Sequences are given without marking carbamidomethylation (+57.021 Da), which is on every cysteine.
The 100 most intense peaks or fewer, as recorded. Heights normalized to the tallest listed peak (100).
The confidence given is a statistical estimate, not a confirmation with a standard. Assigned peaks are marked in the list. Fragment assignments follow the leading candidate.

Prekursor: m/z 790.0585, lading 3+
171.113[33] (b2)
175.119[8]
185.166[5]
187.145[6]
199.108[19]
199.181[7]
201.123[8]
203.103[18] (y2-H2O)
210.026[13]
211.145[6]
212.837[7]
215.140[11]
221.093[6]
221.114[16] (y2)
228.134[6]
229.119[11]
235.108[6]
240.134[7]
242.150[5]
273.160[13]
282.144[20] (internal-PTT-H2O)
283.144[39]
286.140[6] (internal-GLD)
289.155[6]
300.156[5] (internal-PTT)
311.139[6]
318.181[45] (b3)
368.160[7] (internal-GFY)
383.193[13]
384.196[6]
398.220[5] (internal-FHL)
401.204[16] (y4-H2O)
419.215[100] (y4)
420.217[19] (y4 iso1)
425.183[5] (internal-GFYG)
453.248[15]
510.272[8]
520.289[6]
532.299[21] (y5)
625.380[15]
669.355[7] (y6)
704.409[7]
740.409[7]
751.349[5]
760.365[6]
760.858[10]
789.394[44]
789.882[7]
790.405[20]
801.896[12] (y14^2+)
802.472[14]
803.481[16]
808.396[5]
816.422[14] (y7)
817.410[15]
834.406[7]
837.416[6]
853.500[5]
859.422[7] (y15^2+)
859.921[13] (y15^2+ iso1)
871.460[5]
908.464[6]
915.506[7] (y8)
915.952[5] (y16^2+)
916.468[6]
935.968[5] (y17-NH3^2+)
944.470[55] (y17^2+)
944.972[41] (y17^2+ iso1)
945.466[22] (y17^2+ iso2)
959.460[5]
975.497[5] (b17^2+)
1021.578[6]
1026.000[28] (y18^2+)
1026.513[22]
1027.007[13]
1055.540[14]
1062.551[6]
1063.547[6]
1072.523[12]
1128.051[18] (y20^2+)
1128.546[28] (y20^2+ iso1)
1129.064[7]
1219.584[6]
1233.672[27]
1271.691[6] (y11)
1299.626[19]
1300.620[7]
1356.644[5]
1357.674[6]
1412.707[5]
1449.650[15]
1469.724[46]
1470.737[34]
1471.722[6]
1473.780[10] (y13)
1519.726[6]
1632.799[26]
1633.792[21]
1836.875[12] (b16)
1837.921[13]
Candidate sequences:
- LGFYGLDESDLDKVFHLPTTT (prob. 0.99)
Molecular formula: C109H162N24O35; Calculated mass: 2367.1634 Da; Matched intensity: 44%; Organism: Homo sapiens; Order not shown by the fragments: S9-D10, L11-K13, P18-T19

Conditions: Origin (species): Homo sapiens. Conditions of this sample: material: lung tissue; clinical group: lung adenocarcinoma tumor; method: nanoLC-MS/MS, Q Exactive Plus, data-dependent, label-free. MS2 fragmentation method: HCD.